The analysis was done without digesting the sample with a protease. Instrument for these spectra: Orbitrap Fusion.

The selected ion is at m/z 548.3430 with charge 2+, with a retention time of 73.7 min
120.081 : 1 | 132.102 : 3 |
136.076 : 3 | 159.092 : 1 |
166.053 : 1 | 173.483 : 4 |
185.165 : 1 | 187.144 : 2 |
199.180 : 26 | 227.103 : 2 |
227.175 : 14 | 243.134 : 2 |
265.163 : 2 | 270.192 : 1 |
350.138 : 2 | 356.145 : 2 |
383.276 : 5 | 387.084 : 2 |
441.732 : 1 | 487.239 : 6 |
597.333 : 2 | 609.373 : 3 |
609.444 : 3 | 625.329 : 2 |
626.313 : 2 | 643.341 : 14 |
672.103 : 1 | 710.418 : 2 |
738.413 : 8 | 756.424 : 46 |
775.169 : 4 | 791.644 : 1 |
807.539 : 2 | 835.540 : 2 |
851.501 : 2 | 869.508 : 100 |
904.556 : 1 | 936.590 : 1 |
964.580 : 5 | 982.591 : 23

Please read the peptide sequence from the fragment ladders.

Given a precursor m/z of 548.3430 and a charge of 2+, the neutral mass equals 1094.671 Da.

y fragments, read from the C-terminus, starting with one water and one proton (19.018):
y1 132.102: +113.084 = L/I
y? 487.239: +355.137 = a stretch that the mass alone does not identify
y? 643.341: +156.102 = R
y? 756.424: +113.083 = L/I
y? 869.508: +113.084 = L/I
y? 982.591: +113.083 = L/I
From the last y ion up to MH+: 113.09 = L/I

b ladder as read from the N-terminus, with a proton (1.007) as the base:
b2 227.175: +226.168 = perhaps L/I + L/I
b? 609.444: +382.269 = a stretch that the mass alone does not identify
b? 835.540: +226.096 = a mass that would fit E + P
b? 964.580: +129.040 = E
Subtract the last b ion from the whole peptide (MH+, less water): 113.09 = L/I

Putting the steps together: LLLLR<226.096>EL. This is not a full sequence. Leu and Ile weigh the same, so both are written L.

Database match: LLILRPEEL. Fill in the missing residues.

The gap of 226.096 is PE, calculated 226.095.
Its calculated mass is 1094.670 Da, and the precursor gives 1094.671.

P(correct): 99%
Assignments: 132.10: y1 | 199.18: a2 | 227.10: internal PE | 227.18: b2 | 243.13: y2-H2O | 270.19: internal LR | 356.15: internal PEE | 383.28: internal ILR | 487.24: y4 | 609.44: b5 | 625.33: y5-H2O | 626.31: y5-NH3 | 643.34: y5 | 738.41: y6-H2O | 756.42: y6 | 807.54: a7 | 835.54: b7 | 851.50: y7-H2O | 869.51: y7 | 936.59: a8 | 964.58: b8 | 982.59: y8